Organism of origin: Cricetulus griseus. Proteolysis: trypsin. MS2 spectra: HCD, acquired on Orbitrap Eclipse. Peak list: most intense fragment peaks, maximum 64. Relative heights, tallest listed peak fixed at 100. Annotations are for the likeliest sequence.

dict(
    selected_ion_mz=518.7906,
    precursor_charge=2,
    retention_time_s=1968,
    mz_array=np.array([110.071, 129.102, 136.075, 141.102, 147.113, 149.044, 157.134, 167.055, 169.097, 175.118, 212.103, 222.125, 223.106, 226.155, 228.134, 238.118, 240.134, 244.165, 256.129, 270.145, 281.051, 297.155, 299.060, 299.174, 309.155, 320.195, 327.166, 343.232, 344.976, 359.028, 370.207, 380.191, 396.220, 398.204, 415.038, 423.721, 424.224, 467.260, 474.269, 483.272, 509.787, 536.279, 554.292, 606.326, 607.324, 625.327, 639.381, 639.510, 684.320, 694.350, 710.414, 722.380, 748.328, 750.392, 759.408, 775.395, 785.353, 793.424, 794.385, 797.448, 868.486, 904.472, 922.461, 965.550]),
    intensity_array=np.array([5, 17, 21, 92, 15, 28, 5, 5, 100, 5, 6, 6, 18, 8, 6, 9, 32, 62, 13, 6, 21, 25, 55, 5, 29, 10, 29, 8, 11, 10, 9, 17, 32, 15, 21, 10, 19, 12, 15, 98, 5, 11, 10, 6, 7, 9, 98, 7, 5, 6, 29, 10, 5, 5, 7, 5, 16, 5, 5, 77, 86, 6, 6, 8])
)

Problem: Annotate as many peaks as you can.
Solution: y(1) +K 147.113, y(2) +P 244.165, y(3) +V 343.232, y(6) +PAQ 639.381, y(6)^2+ 320.195, y(7) +A 710.414, y(8) +S 797.448, y(9) +A 868.486, y(10) +P 965.550, y(10)^2+ 483.272, b(2) +AP 169.097, b(3) +A 240.134, b(4) +S 327.166, b(5) +A 398.204, b(8) +PAQ 694.350, b(9) +V 793.424, y(1)-18 129.102, y(2)-18 226.155, y(10)-18^2+ 474.269, b(3)-18 222.125, b(4)-18 309.155, b(5)-18 380.191, a(2) 141.102, a(5) 370.207, p-18^2+ 509.787, int. QV 228.134, int. PAS-18 238.118, int. PAS 256.129, int. PAQ 297.155, int. PAQV 396.220

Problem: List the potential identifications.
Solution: APASAPAQVPK 0.99

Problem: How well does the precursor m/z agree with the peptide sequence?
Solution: The error is -4.5 ppm, given a calculated m/z of 518.7929.

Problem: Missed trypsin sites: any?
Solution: No, none.

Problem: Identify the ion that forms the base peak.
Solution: The ion b(2) accounts for m/z 169.097: the first 2 residues (AP), charge 1+.